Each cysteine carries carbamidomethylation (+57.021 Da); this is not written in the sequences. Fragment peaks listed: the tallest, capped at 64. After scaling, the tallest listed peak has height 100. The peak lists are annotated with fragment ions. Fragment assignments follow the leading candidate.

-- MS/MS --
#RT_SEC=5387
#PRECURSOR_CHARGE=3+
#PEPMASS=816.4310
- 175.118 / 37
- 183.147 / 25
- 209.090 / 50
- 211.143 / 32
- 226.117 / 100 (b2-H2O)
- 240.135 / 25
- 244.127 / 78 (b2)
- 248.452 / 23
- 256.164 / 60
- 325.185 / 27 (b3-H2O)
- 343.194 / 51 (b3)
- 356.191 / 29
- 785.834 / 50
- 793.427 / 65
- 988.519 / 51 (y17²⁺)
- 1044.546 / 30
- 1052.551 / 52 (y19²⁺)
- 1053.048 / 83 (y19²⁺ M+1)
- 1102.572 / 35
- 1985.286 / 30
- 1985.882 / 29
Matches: {"DKVGALYDLLRPFASHGLNMTK isolated at M+1": "speculative, 35%", "DKVGALYDLLRPFASHGLN[+0.9840]MTK": "speculative, 20%"}
A deamidated peptide is hard to tell from a heavier isotope of the unmodified one.
Measured neutral mass: 2446.271 Da (M+1 peak)

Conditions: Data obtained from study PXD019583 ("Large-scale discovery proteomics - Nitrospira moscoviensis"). The sample originates from Nitrospira moscoviensis. The sample: run type: fraction series; strain: M-1; genome: NZ_CP011801.1; material: cells; medium: NOB mineral salts medium with nitrite; setting: membrane bioreactor, steady state; extract: soluble protein fraction, high pH reversed-phase fractionated; fraction: high pH fraction 8. Proteolysis: trypsin. Run on Q Exactive.